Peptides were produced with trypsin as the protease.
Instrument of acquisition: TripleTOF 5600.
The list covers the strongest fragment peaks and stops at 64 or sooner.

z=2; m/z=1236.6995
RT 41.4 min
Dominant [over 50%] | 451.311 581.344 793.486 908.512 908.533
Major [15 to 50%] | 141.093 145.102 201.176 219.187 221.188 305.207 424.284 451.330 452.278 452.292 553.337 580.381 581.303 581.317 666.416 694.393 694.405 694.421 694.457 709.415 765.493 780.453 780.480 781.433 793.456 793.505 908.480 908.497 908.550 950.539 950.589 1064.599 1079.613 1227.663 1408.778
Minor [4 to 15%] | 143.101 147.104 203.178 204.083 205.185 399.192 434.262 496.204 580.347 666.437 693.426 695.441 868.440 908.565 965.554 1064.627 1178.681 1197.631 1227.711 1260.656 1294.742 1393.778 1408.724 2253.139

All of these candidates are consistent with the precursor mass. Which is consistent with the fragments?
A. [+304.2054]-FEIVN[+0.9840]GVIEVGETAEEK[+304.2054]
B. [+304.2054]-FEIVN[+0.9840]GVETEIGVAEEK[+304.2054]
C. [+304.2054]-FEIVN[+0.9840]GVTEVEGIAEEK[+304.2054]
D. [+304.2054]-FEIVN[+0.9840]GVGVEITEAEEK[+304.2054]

It is C, [+304.2054]-FEIVN[+0.9840]GVTEVEGIAEEK[+304.2054].

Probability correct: 0.99
Assignments: 793.486: b4, 451.311: y1, 908.497: b5, 452.278: b1, 694.405: b3, 581.317: b2, 780.453: y4, 1064.599: b7, 553.337: a2, 709.415: y3, 1227.663: parent-H2O^2, 424.284: a1, 666.416: a3, 950.539: y6, 1393.778: b10, 1408.724: y10